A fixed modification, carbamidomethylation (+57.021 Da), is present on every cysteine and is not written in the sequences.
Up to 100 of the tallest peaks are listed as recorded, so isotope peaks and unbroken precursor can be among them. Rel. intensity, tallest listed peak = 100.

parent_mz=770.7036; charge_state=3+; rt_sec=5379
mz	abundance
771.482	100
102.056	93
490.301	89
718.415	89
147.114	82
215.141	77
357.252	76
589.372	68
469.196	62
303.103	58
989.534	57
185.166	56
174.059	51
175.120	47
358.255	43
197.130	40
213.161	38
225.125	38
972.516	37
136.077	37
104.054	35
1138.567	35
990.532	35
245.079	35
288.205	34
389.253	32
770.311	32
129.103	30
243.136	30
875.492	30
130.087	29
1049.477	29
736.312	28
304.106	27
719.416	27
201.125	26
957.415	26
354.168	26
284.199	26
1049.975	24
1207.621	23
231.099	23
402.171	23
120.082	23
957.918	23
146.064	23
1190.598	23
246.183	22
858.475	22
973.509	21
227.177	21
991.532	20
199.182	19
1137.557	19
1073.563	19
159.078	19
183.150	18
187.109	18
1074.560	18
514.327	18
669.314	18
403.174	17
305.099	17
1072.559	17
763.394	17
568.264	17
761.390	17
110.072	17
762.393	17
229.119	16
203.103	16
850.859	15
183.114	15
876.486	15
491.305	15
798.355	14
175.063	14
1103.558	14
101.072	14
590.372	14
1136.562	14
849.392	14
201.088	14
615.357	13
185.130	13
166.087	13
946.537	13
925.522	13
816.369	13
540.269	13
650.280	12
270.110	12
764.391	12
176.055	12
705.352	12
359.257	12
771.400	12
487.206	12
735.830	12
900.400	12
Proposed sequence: ELEDVTESAESMNR(cit)EVTTLR [secure, 99%]
Mods: citrullination on R14 | Formula: C93H156N26O40S | Calculated mass: 2309.0693 Da | Mass error: +8.5 ppm | Backbone bonds with an ion: 10 of 19 | Protein: Myosin-14 (MYH14, Q7Z406) | Protein positions: 1923-1942 | Taxon: Homo sapiens | Precursor neutral mass: 2309.089 Da
Labelled peaks: 102.056 a1, 490.301 y4, 718.415 y6, 215.141 a2, 589.372 y5, 469.196 b4-H2O, 175.120 y1, 225.125 b2-H2O, 972.516 y8-NH3, 104.054 Imm-M, 245.079 internal ED, 288.205 y2, 389.253 y3, 243.136 b2, 719.416 y6 M+1, 201.125 internal VT, 354.168 b3-H2O, 1207.621 y10, 231.099 internal TE, 1190.598 y10-NH3, 858.475 y7-NH3, 159.078 internal SA, 669.314 b6-H2O, 568.264 b5-H2O, 229.119 internal EV, 203.103 internal TT, 183.114 internal VT-H2O, 491.305 y4 M+1, 798.355 b7-H2O, 1103.558 y9-NH3, 590.372 y5 M+1, 201.088 internal AE, 816.369 b7, 487.206 b4

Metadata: Species sampled: Homo sapiens. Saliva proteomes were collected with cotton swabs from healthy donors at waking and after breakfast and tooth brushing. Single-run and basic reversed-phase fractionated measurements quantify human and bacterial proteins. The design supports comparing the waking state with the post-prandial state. Recorded for this sample: material: saliva; clinical group: healthy; fraction: 3. Proteins were proteolysed with trypsin. The data were collected using HCD fragmentation.